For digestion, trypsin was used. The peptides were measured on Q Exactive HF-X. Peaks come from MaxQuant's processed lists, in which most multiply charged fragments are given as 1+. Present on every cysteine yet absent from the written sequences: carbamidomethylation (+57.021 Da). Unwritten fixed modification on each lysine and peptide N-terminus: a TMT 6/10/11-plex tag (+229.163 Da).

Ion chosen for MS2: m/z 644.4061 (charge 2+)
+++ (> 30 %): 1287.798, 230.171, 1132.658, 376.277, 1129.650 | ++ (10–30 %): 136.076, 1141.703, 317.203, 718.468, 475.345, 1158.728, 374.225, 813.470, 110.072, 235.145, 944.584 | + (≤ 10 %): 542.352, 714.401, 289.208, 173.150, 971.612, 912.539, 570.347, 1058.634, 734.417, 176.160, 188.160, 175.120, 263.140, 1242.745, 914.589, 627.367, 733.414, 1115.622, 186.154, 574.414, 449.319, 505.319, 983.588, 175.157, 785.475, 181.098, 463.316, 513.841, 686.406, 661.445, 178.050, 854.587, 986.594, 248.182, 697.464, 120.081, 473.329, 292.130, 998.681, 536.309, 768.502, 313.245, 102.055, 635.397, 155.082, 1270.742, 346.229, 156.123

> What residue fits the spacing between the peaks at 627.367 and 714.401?
Gap: 87.034 | Match: serine (S) | Residue mass: 87.032

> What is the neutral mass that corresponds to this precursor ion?
M = (m/z − 1.00728) × 2 = 1286.798 Da.

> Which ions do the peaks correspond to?
376.28 [y1 +K]; 475.35 [y2 +V]; 574.41 [y3 +V]; 661.45 [y4 +S]; 718.47 [y5 +G]; 914.59 [y7 +PV]; 971.61 [y8 +G]; 317.20 [b1 +S]; 374.23 [b2 +G]; 570.35 [b4 +PV]; 627.37 [b5 +G]; 714.40 [b6 +S]; 813.47 [b7 +V]; 912.54 [b8 +V]; 289.21 [a1]; 346.23 [a2]; 542.35 [a4]; 686.41 [a6]; 785.48 [a7]; 635.40 [precursor-H2O^2]; 230.17 [cleaved tag]

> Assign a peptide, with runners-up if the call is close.
SGPVGSVVK, 99%

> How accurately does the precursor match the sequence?
The mass error is +1.0 ppm, as the calculated m/z is 644.4055.